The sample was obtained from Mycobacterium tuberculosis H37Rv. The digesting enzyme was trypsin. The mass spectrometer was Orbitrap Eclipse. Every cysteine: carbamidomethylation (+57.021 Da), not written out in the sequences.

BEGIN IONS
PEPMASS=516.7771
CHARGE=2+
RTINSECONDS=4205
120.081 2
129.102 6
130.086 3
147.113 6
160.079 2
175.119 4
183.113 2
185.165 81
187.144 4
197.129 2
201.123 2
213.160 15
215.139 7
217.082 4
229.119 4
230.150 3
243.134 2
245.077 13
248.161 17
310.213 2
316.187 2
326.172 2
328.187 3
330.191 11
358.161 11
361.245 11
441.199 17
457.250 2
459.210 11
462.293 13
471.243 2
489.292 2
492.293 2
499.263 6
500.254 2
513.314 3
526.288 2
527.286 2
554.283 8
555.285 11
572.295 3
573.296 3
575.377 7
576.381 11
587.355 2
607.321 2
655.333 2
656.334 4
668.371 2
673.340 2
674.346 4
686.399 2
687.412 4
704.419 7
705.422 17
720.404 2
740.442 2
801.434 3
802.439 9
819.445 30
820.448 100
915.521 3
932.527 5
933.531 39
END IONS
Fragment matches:
y1 175.12
y5 607.32
y6 720.40
imm F 120.08
y4 492.29
Likeliest peptide: NPTLDFVAR - 0.90
Elemental formula: C46H73N13O14
Calculated monoisotopic mass: 1031.5400 Da
Precursor error: -0.3 ppm
Explained intensity: 2%
Bond coverage: 4 of 8
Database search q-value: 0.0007
Protein: Conserved hypothetical membrane protein (Rv1565c, O06625)
Location: 663-671
Species: Mycobacterium tuberculosis
Neutral mass: 1031.540 Da
Likely co-fragmented peptide: VLDELTLTK, charge 2, m/z 516.30; its peaks: y1 147.11, b2 213.16, y2 248.16, b3 328.19, y3 361.25, y4 462.29, y5 575.38, y6 704.42, y7 819.45, y8 932.53